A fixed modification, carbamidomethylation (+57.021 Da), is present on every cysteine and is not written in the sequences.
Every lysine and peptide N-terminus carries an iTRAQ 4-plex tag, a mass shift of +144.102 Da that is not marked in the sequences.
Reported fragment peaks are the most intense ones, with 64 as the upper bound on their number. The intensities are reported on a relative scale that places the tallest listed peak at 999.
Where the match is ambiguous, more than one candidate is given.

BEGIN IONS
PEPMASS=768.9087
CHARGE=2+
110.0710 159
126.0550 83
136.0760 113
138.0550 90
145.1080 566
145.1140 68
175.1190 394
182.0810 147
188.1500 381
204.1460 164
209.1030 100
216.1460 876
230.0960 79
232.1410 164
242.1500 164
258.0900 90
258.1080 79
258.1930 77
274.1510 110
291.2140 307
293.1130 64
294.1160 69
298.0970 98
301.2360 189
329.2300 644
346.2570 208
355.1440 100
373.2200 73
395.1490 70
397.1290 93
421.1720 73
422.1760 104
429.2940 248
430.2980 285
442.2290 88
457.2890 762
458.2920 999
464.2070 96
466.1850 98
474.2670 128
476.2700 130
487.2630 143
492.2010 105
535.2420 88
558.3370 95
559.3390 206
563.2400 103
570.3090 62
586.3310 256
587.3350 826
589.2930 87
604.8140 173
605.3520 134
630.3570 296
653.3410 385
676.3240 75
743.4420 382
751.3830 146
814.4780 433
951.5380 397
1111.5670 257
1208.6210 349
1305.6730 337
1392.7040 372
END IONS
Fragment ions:
H immonium	110.0710
cleaved tag	145.1080
y(1)	175.1190
a(1)	204.1460
b(1)	232.1410
ALG internal	242.1500
PPC internal	355.1440
PCH internal	395.1490
PCHA internal	466.1850
y(4)	474.2670
y(9)^2+	476.2700
PPCH internal	492.2010
PPCHA internal	563.2400
y(11)^2+	604.8140
y(6)	630.3570
y(12)^2+	653.3410
PPCHAL internal	676.3240
y(7)	743.4420
y(8)	814.4780
y(9)	951.5380
y(10)	1111.5670
y(11)	1208.6210
y(12)	1305.6730
Proposed peptides:
  SPPCHALGVGLER (prob. 99%)
Mods: only the fixed ones
Molecular formula: C63[13C]3H109N20[15N]O19S
Calculated monoisotopic mass: 1535.8000 Da
Mass error: +1.8 ppm
Cleavages seen: 9 of 12
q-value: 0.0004
Source protein: EF-hand domain-containing family member B (Efhb, Q8CDU5)
Location: 83-95
Neutral mass: 1535.803 Da
Residues whose order the peaks leave open: G8-V9, G10-E12

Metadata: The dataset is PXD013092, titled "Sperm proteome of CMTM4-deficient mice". Source organism: Mus musculus. Digestion of the proteins employed trypsin. Mass spectrometer: Q Exactive.